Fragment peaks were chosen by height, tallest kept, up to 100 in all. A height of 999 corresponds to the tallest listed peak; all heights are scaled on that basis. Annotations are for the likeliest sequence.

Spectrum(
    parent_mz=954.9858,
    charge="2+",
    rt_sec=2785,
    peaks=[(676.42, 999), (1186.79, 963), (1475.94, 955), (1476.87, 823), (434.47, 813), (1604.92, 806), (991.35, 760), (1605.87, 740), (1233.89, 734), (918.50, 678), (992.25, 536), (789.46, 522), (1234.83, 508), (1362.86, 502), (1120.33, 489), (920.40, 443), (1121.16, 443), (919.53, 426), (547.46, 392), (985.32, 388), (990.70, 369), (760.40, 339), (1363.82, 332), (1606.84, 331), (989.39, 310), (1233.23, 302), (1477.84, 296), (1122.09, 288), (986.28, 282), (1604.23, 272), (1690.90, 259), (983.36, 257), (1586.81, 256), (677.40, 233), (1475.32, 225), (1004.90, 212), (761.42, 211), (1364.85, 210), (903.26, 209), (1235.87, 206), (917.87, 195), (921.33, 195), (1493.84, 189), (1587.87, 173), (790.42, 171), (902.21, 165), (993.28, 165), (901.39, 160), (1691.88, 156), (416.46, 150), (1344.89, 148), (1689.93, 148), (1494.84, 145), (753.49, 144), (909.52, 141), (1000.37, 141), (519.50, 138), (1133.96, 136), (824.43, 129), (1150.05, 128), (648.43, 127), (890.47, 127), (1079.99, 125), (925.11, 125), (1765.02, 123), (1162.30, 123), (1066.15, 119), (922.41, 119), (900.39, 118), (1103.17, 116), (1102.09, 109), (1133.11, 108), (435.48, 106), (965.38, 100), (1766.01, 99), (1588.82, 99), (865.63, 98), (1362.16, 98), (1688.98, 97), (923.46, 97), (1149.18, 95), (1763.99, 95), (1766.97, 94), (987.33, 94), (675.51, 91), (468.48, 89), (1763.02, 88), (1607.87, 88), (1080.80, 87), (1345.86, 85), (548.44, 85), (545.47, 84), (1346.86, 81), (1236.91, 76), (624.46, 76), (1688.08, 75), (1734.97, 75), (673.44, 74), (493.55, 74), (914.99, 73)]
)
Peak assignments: 416.46 is y3, 545.47 is y4, 673.44 is y5, 760.40 is y6, 920.40 is y7, 991.35 is y8, 1120.33 is y9, 1233.89 is y10, 1362.86 is y11, 1475.94 is y12, 434.47 is b1, 547.46 is b2, 676.42 is b3, 789.46 is b4, 918.50 is b5, 989.39 is b6, 1493.84 is b10, 1734.97 is b12, 900.39 is b5-H2O, 519.50 is a2, 648.43 is a3, 890.47 is a5, 435.48 is b1 M+1, 548.44 is b2 M+1, 677.40 is b3 M+1, 790.42 is b4 M+1, 919.53 is b5 M+1, 921.33 is y7 M+1, 992.25 is y8 M+1, 1234.83 is y10 M+1, 1363.82 is y11 M+1, 1476.87 is y12 M+1, 1494.84 is b10 M+1
Putative IDs:
1. [iTRAQ8plex]-ELELEAC[Carbamidomethyl]SQELQR: 99%
Modifications: an iTRAQ 8-plex tag on the N-terminus and carbamidomethylation on C7
Molecular formula: C72[13C]7H133N22[15N]O29S
Calculated mass: 1907.9565 Da
Error: +0.3 ppm
Source protein: Leucine zipper putative tumor suppressor 2 (Lzts2, Q3LUD4)

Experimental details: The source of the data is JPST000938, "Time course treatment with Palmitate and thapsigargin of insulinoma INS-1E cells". Organism: Rattus rattus. Sample conditions: material: INS-1E insulinoma cells; strain: INS-1E. The protein sample was treated with trypsin for digestion. Note that the data were acquired on LTQ Orbitrap Velos with CID fragmentation. The fragment scans are low resolution (about ±0.5 m/z).